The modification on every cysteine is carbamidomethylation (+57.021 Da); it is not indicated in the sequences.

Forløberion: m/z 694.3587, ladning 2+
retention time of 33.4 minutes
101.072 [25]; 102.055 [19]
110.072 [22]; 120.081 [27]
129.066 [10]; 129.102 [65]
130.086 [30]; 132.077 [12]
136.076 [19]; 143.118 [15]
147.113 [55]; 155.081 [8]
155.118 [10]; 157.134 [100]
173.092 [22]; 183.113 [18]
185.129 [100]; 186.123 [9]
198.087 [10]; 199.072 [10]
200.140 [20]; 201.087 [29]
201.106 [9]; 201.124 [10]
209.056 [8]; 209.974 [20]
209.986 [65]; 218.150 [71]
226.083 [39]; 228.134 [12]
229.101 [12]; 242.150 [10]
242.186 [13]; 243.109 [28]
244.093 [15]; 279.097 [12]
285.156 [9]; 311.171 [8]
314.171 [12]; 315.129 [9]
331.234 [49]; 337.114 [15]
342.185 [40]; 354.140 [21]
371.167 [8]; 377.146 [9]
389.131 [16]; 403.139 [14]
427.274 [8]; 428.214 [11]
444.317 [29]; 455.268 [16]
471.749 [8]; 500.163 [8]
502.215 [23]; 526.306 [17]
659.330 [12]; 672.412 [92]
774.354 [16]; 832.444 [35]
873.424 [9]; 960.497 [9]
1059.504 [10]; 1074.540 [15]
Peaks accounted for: 147.113 y1; 218.150 y2; 331.234 y3; 444.317 y4; 672.412 y6; 832.444 y7; 960.497 y8; 1074.540 y9; 185.129 b2; 314.171 b3; 428.214 b4; 129.102 y1-H2O; 130.086 y1-NH3; 200.140 y2-H2O; 201.124 y2-NH3; 157.134 a2; 173.092 internal AE-CO; 201.087 internal AE; 201.106 internal PM-CO; 226.083 internal EN-H2O; 229.101 internal PM; 243.109 internal NQ; 244.093 internal EN; 315.129 internal AEN; 342.185 internal PML; 389.131 internal CPM; 403.139 internal NQC; 455.268 internal PMLL; 502.215 internal CPML; 526.306 internal PMLLA; 101.072 Q immonium; 102.055 E immonium
First choice: IAENQCPMLLAK (confidence 0.99)
PTMs: only the fixed ones; Calculated monoisotopic mass: 1386.6999 Da; Intensity explained: 69%; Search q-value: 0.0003; Neutral mass: 1386.703 Da; Order not shown by the fragments: I1-A2, P7-M8

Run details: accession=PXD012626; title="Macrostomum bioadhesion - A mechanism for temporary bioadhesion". Taxonomy: Macrostomum lignano. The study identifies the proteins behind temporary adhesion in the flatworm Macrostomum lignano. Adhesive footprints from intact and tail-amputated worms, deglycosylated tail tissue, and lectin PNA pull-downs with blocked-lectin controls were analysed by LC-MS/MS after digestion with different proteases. Conditions of this sample: strain: DV1. Enzyme used for proteolysis: trypsin. Run on Q Exactive, fragmented with HCD.